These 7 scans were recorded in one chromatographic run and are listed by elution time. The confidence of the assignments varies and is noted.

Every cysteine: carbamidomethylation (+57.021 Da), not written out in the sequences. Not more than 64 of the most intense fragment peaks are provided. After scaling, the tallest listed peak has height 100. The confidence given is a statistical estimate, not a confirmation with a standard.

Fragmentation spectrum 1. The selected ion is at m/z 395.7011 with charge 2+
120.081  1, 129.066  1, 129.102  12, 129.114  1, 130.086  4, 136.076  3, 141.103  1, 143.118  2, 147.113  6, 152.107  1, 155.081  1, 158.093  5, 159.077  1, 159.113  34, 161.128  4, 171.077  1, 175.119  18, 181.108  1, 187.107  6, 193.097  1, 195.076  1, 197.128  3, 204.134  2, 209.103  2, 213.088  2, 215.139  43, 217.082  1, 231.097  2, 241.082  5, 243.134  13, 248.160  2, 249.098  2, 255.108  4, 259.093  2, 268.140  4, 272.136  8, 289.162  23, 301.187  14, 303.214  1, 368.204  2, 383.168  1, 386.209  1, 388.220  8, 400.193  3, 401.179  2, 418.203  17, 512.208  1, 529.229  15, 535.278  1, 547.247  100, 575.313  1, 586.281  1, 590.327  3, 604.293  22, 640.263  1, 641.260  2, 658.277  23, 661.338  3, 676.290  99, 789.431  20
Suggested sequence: SVSESPGK
Assignment confidence: 0.80
Close rivals: none found
Annotation:
mz,ion
159.113,a2
604.293,y6
301.187,y3
129.102,y1-18
388.220,y4
147.113,y1
187.107,b2
130.086,y1-17
204.134,y2
586.281,y6-18

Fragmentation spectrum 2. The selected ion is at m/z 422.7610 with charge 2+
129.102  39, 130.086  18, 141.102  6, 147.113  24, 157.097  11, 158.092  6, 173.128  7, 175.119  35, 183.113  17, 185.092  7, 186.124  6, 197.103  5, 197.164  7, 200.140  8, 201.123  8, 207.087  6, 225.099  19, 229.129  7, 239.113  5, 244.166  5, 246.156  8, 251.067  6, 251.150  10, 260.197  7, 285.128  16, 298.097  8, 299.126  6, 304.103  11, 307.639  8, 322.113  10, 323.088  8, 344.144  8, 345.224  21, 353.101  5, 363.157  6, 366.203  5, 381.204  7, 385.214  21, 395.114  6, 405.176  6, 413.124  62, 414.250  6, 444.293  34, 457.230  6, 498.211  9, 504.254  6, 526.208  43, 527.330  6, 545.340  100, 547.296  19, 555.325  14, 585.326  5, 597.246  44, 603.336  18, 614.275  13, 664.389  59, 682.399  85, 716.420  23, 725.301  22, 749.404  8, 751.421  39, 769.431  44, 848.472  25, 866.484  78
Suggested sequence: KLN(deam)DLIK
Assignment confidence: 0.55
Close rivals: none found
Annotation:
mz,ion
129.102,y1-18
147.113,y1
716.420,y6
603.336,y5
130.086,y1-17
260.197,y2
414.250,p-17^2
585.326,b5

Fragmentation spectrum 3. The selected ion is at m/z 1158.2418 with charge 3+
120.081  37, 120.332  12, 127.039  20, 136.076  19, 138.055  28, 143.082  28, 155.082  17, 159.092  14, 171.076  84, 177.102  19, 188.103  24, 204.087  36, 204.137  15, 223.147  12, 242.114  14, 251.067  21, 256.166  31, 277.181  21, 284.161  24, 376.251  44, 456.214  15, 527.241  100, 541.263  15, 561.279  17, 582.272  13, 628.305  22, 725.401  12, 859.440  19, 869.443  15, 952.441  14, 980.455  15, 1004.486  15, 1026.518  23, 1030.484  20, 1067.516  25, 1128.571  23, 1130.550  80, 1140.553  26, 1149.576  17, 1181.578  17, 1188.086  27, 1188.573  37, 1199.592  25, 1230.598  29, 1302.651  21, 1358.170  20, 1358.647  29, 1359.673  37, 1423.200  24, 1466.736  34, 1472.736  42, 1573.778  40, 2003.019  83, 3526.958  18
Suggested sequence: WSGPLSLQEVDEQ(deam)PQHPLHVTYAGAAVDELGK
Assignment confidence: 0.50
Close rivals: WSGPLSLQ(deam)EVDEQPQHPLHVTYAGAAVDELGK, 0.20; WSGPLSLQEVDEQPQHPLHVTYAGAAVDELGK picked at isotope +1, 0.10
Annotation (first sequence):
mz,ion
2003.019,y19
1188.573,y22^2
1466.736,y27^2
1423.200,y26^2
628.305,b6
1302.651,y24^2
1358.170,y25-17^2
136.076,immonium Y
859.440,y9
1181.578,b21-18^2
561.279,y5
869.443,b8
204.137,y2
159.092,immonium W
242.114,internal SGP

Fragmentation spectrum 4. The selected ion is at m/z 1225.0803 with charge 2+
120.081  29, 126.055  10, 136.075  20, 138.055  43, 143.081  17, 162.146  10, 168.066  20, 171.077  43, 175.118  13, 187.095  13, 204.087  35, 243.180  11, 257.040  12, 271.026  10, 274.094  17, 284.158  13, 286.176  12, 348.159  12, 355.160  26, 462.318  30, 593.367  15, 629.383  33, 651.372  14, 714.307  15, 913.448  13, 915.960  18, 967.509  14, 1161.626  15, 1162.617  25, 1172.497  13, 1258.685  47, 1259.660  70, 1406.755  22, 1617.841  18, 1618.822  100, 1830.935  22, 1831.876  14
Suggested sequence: EAFQ(deam)PQEPDFPPPPPDLEQ(deam)LR
Assignment confidence: 0.50
Close rivals: EAFQPQ(deam)EPDFPPPPPDLEQ(deam)LR, 0.40
Annotation (first sequence):
mz,ion
1618.822,y14
1259.660,y11
120.081,immonium F
1162.617,y10
1406.755,y12
1172.497,b10-18
175.118,y1
348.159,b3

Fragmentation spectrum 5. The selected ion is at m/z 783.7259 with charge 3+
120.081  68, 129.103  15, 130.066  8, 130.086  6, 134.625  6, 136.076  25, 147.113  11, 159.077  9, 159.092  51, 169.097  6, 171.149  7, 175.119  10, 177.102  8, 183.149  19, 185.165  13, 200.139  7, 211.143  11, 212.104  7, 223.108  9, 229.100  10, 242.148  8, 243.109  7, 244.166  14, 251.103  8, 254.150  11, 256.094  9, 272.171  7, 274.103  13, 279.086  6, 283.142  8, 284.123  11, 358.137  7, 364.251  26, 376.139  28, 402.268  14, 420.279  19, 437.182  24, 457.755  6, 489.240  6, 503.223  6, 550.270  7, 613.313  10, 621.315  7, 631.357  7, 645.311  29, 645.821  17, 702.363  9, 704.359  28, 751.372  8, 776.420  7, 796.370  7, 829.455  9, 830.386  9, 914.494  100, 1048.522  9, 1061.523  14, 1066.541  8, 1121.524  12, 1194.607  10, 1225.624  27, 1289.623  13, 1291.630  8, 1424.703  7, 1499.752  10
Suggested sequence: SYWLASAAPLPMM(ox)PLSEEAIR
Assignment confidence: 0.90
Close rivals: SYWLASAAPLPM(ox)MPLSEEAIR, 0.05
Annotation (first sequence):
mz,ion
914.494,y8
159.092,immonium W
645.311,y11^2
704.359,y6
376.139,internal PMM(ox)
1225.624,y11-64
136.076,immonium Y
437.182,b3
1061.523,y9
1289.623,y11
613.313,y11-64^2
175.119,y1
1499.752,y13
223.108,a2
251.103,b2
550.270,b4
621.315,b5
457.755,y8^2

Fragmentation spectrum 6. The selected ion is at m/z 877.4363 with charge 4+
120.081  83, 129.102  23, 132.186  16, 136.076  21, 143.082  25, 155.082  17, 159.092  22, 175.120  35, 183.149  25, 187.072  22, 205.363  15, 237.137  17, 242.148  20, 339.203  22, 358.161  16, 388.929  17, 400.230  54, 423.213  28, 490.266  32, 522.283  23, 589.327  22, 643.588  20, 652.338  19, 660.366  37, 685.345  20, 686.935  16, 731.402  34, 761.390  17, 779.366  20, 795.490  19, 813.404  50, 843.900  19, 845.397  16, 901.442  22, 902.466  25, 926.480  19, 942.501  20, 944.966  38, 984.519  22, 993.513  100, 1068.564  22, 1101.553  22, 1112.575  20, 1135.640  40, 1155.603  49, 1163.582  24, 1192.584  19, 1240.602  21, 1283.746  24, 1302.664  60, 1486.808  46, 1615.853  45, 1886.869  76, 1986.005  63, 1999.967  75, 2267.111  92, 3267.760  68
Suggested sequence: VHWVYQLGEAGPAVLSIDEDIGEQFAAVSLDR, carrying a sodium ion in place of a proton (+21.982 Da) at an undetermined site
Assignment confidence: 0.40
Close rivals: none found
Annotation:
mz,ion
2267.111,y21
120.081,immonium F
1886.869,y17
1999.967,y18
813.404,b6
660.366,y6
175.120,y1
731.402,y7
490.266,y4
423.213,b3
143.082,internal AA
902.466,b17-17^2
522.283,b4
187.072,internal GE
589.327,y5
159.092,immonium W
136.076,immonium Y
1240.602,b11
685.345,b5
242.148,internal QL
1192.584,y11
926.480,b7
237.137,b2
155.082,internal GP
358.161,internal EDI

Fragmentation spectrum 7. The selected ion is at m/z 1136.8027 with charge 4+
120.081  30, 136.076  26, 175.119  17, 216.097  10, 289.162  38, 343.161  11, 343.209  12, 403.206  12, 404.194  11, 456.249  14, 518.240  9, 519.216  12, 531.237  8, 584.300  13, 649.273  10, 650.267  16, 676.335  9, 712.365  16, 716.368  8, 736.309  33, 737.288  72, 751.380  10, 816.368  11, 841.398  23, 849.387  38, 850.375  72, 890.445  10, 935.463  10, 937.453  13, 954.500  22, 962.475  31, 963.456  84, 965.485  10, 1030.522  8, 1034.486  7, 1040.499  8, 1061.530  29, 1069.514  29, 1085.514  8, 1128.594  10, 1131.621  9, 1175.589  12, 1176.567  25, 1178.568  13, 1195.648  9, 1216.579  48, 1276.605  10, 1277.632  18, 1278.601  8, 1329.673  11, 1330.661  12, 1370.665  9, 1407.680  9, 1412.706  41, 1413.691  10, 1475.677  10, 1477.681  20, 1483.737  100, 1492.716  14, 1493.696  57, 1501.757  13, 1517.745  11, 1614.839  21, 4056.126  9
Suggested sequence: LDNLQQEIDFLTALYQAELSQM(ox)QTQISETNVILSMDN(deam)NR
Assignment confidence: 0.60
Close rivals: LDNLQQEIDFLTALYQAELSQM(ox)QTQISETN(deam)VILSMDNNR, 0.25
Annotation (first sequence):
mz,ion
1483.737,b13-18
963.456,y8
850.375,y7
737.288,y6
1493.696,y13
1216.579,b10
1412.706,b12-18
289.162,y2
120.081,immonium F
1069.514,b9
136.076,immonium Y
1176.567,y10
841.398,b7
954.500,b8
1614.839,b14
1277.632,y11
175.119,y1
650.267,y5
712.365,b6
456.249,b4
584.300,b5
937.453,b8-17
1501.757,b13
519.216,y4
1329.673,b11
404.194,y3
343.161,b3
216.097,internal SQ
1413.691,b12-17
1475.677,y13-18

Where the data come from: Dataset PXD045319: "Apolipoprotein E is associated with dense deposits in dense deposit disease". The sample was sourced from Homo sapiens. The sample: material: laser-microdissected glomeruli (FFPE kidney biopsy). The peptides come from proteins digested with trypsin.